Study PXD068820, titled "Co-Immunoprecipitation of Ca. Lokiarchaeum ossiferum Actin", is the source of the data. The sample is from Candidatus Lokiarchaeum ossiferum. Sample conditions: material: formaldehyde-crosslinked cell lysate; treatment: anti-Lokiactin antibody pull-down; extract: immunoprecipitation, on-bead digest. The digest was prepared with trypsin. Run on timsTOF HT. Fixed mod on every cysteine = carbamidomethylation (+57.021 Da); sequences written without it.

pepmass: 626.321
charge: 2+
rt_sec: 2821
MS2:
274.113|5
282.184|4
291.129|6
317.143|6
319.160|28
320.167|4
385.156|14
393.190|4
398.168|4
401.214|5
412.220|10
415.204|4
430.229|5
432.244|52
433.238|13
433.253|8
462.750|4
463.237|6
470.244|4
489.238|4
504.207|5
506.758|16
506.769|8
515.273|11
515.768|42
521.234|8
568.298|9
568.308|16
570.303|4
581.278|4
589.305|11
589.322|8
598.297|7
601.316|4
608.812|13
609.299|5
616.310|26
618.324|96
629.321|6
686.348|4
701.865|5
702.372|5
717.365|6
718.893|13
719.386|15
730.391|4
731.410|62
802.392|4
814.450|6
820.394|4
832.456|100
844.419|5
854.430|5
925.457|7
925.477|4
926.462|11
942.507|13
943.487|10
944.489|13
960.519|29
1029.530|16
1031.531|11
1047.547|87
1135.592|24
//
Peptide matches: {"GFSQTLWLDGK": "very strong, 99%"}
Formula: C58H86N14O17 | Monoisotopic mass: 1250.6295 Da | Matched intensity: 65% | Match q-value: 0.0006 | Source protein: Branched-chain-amino-acid transaminase (NEF87_001447, A0ABY6HQJ4) | Location: 214-224
Fragment matches: 317.143 [internal SQT], 319.160 [y3], 430.229 [internal SQTL], 432.244 [y4], 504.207 [b5-NH3], 515.273 [y9-H2O(2+)], 515.768 [y9-NH3(2+)], 521.234 [b5], 589.305 [y10-NH3(2+)], 616.310 [b6-H2O], 618.324 [y5], 731.410 [y6], 802.392 [b7-H2O], 814.450 [y7-H2O], 820.394 [b7], 832.456 [y7], 942.507 [y8-H2O], 943.487 [y8-NH3], 960.519 [y8], 1029.530 [y9-H2O], 1047.547 [y9]